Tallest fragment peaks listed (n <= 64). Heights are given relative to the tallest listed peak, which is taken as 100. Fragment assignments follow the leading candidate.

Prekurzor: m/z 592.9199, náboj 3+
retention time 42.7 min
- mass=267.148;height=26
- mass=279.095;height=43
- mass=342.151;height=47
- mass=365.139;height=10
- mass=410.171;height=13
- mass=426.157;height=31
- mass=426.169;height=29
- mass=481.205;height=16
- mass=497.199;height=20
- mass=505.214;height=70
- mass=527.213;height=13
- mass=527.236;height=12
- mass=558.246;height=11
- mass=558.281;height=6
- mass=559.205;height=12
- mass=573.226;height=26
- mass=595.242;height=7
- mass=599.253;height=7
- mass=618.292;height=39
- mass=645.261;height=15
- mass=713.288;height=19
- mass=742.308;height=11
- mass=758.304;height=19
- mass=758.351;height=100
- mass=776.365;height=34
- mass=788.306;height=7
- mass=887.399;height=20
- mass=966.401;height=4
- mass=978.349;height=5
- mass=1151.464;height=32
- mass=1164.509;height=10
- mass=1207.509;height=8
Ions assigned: 279.10 is b2, 342.15 is y2, 426.16 is b3, 481.21 is DFFA internal, 505.21 is y3, 558.25 is y9-H2O^2, 573.23 is b4, 618.29 is y4, 758.30 is b6, 758.35 is y6-H2O, 776.37 is y6, 887.40 is y7-H2O
Candidate sequences:
1. YDFFANNEGTLYWH	99%
Calculated mass: 1775.7580 Da
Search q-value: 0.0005
Measured neutral mass: 1775.738 Da
Peptide ends: one end was not made by the enzyme

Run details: Sample species: Neocapritermes taracua. The protease used was trypsin. The mass spectrometer used for acquisition was timsTOF SCP.